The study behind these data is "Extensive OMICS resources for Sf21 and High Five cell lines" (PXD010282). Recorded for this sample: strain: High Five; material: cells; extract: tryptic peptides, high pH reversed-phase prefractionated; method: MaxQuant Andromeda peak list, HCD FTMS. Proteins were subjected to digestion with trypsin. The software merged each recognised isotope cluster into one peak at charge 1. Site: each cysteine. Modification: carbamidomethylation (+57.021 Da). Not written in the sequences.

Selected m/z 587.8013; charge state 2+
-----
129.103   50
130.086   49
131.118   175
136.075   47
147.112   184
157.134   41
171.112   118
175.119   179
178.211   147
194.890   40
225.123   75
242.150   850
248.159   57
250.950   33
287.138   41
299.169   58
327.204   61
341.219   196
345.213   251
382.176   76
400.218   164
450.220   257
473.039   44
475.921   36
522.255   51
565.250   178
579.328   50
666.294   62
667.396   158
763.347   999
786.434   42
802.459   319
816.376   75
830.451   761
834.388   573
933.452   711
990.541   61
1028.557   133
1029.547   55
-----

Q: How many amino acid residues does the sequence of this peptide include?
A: 11 amino acid residues.

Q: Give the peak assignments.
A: 147.112 = y(1) | 450.220 = y(4) | 565.250 = y(5) | 666.294 = y(6) | 763.347 = y(7) | 382.176 = y(7)^2 | 834.388 = y(8) | 933.452 = y(9) | 242.150 = b(2) | 341.219 = b(3) | 129.103 = y(1)-18 | 130.086 = y(1)-17 | 816.376 = y(8)-18 | 522.255 = y(10)-18^2 | 225.123 = b(2)-17 | 171.112 = int. VA | 299.169 = int. QVA

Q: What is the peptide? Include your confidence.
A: LQVAPTN[Deamidated]SSEK - 99%

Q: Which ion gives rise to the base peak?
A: mz=763.347; ion=y(7); description=the last 7 residues (PTNSSEK), charge 1+

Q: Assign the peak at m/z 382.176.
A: The annotation at m/z 382.176 is y(7)^2, which stands for the last 7 residues (PTNSSEK), charge 2+.